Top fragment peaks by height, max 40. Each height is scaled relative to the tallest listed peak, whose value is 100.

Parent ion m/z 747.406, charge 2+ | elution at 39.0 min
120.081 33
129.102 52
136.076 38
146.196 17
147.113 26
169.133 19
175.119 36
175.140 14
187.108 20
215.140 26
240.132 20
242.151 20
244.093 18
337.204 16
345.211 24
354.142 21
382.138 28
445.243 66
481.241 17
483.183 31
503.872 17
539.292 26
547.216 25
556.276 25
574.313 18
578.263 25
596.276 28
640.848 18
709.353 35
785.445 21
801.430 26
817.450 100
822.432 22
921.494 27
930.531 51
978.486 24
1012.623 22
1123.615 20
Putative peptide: (ac)-SDHTILLVQPSNK
Assignment confidence: confident
PTMs: acetylation on the N-terminus
Cleavages seen: 8 of 12
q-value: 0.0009
Observed mass: 1492.797 Da
Order taken from the database: S1-H3, P10-N12
Annotated peaks:
mz,ion
445.24,y4
129.10,y1-H2O
709.35,b6
483.18,b4
596.28,b5
382.14,b3
921.49,b8
147.11,y1
556.28,y5-NH3
578.26,b5-H2O
822.43,b7
785.45,y7
354.14,a3

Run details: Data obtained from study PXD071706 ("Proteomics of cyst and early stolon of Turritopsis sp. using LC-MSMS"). Sample details: organism: Turritopsis sp; material: early stolon; treatment: mechanical injury. The proteins had been digested by trypsin. Note that the data were acquired on LTQ Orbitrap with HCD fragmentation.